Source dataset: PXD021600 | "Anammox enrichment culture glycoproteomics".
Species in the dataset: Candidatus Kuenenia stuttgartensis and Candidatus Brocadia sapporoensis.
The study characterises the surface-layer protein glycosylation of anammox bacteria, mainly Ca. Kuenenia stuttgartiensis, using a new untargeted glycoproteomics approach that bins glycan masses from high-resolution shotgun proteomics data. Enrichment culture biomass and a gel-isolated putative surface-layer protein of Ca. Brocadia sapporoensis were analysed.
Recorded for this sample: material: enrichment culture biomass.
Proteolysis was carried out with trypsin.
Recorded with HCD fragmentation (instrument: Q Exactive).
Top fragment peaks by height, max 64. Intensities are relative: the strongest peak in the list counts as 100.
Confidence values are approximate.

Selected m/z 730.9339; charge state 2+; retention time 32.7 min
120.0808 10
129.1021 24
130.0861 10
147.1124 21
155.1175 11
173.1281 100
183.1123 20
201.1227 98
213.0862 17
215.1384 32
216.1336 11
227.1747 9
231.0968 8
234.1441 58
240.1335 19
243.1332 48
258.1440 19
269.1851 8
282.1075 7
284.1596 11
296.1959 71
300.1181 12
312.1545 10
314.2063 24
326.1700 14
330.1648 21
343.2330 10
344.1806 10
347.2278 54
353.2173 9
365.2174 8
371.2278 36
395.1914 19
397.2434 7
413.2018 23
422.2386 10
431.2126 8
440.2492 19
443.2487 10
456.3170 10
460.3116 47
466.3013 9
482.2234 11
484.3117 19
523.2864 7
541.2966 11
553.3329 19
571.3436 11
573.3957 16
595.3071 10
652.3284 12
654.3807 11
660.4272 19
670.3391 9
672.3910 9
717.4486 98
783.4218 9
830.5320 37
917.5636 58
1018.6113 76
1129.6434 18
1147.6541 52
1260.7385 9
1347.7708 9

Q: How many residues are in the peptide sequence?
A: 14 amino acid residues.

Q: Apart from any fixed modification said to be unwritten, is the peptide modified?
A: No, there is none to report.

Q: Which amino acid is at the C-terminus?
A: K = lysine.

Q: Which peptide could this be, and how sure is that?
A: LSIETSIGSLLLSK, probability 99%

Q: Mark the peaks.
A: [(129.1021, "y1-18"), (130.0861, "y1-17"), (147.1124, "y1"), (173.1281, "a2"), (183.1123, "b2-18"), (201.1227, "b2"), (213.0862, "ET-18 internal"), (215.1384, "IE-28 internal"), (216.1336, "y2-18"), (227.1747, "LL internal"), (231.0968, "ET internal"), (234.1441, "y2"), (240.1335, "SIG-18 internal"), (243.1332, "IE internal"), (258.1440, "SIG internal"), (296.1959, "b3-18"), (312.1545, "SIE-18 internal"), (314.2063, "b3"), (326.1700, "IET-18 internal"), (330.1648, "SIE internal"), (344.1806, "IET internal"), (347.2278, "y3"), (371.2278, "IGSL internal"), (431.2126, "SIET internal"), (443.2487, "b4"), (460.3116, "y4"), (573.3957, "y5"), (660.4272, "y6"), (717.4486, "y7"), (783.4218, "b8-18"), (830.5320, "y8"), (917.5636, "y9"), (1018.6113, "y10"), (1129.6434, "y11-18"), (1147.6541, "y11"), (1260.7385, "y12"), (1347.7708, "y13")]